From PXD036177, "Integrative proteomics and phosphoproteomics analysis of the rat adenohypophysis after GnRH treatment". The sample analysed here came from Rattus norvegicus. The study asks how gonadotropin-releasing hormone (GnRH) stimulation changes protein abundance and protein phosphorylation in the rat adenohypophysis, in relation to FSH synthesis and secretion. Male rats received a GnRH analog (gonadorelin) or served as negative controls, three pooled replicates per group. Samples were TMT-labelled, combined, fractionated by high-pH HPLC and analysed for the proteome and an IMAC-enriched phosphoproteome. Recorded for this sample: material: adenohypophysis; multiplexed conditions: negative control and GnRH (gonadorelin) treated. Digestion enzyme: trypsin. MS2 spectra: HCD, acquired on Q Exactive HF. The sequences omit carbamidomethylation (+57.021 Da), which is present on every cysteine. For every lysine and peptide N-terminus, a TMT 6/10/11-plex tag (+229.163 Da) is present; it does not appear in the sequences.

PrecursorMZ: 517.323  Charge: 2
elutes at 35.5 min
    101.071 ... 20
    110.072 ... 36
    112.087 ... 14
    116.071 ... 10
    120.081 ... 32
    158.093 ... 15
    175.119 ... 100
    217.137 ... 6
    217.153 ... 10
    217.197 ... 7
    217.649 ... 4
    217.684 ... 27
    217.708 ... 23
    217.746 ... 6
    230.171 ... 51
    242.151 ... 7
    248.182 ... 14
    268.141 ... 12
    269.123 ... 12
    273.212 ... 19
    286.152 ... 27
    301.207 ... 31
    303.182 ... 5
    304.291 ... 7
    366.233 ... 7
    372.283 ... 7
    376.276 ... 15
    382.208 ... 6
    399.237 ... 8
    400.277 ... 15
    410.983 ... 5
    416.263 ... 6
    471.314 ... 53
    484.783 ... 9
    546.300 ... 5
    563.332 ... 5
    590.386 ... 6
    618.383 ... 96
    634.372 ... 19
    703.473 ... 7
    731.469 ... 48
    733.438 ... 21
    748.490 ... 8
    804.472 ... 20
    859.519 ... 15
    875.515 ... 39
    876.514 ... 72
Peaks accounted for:
m/z 175.119: y1 +R
m/z 303.182: y2 +Q
m/z 416.263: y3 +L
m/z 563.332: y4 +F
m/z 634.372: y5 +A
m/z 733.438: y6 +V
m/z 301.207: b1 +A
m/z 400.277: b2 +V
m/z 471.314: b3 +A
m/z 618.383: b4 +F
m/z 731.469: b5 +L
m/z 859.519: b6 +Q
m/z 158.093: y1-NH3
m/z 286.152: y2-NH3
m/z 399.237: y3-NH3
m/z 546.300: y4-NH3
m/z 273.212: a1
m/z 372.283: a2
m/z 590.386: a4
m/z 703.473: a5
m/z 242.151: int. LQ
m/z 101.071: Q immonium
m/z 112.087: R-NH3 immonium
m/z 120.081: F immonium
m/z 230.171: intact tag
Candidates, best first:
#1 AVAFLQR, probability 90%
Mods: only the fixed ones; Calculated mass: 1032.6283 Da; Matched intensity: 64%; Neutral mass: 1032.631 Da; Order taken from the database: none